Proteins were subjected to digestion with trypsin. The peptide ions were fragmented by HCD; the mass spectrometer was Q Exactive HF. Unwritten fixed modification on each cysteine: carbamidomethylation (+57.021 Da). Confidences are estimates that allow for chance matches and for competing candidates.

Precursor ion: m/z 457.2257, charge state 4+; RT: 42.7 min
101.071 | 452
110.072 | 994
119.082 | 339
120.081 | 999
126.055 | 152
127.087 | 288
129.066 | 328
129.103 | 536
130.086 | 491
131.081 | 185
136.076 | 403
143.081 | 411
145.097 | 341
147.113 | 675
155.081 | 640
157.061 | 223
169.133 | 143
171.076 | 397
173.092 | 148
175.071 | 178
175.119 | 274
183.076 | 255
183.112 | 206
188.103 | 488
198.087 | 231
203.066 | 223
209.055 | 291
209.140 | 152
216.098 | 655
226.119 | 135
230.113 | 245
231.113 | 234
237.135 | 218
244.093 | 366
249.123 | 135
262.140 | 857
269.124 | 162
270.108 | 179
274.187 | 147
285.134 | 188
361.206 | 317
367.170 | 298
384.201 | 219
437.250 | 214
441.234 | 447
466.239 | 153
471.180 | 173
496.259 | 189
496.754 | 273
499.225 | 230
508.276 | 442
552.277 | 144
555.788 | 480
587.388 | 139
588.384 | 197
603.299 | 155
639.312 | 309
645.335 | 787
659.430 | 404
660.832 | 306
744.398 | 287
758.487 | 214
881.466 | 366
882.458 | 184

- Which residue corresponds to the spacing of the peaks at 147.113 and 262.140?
  Here the gap is 115.027, a match for aspartate (D) with its residue mass of 115.027.

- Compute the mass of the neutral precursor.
  1824.874 Da, which is the difference m/z − 1.00728 multiplied by 4.

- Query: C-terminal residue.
  Lysine [K].

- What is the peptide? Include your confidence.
  NTASDQVTQHVHFVDK
Confidence: 0.99

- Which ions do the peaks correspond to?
  120.08: Imm-F; 110.07: Imm-H; 262.14: y2; 645.34: y5; 147.11: y1; 216.10: b2; 155.08: internal TA-H2O; 129.10: y1-H2O; 130.09: y1-NH3; 188.10: a2; 555.79: y9²⁺; 101.07: Imm-Q; 441.23: y7²⁺; 508.28: y4; 244.09: internal DQ; 881.47: y7; 145.10: internal TA-CO; 361.21: y3; 660.83: y11-NH3²⁺; 367.17: internal TQH; 744.40: y6; 496.75: y8-NH3²⁺; 230.11: internal TQ; 198.09: b2-H2O; 203.07: internal SD; 384.20: internal VHF; 237.14: internal HV; 496.26: y8-H2O²⁺; 285.13: internal HF; 270.11: b3-NH3; 175.07: internal SD-CO; 471.18: b5-H2O; 269.12: b3-H2O; 466.24: internal VTQH; 209.14: internal HV-CO; 173.09: internal TA

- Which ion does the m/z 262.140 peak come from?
  The ion at m/z 262.140 is y2, corresponding to the last 2 residues (DK), charge 1+.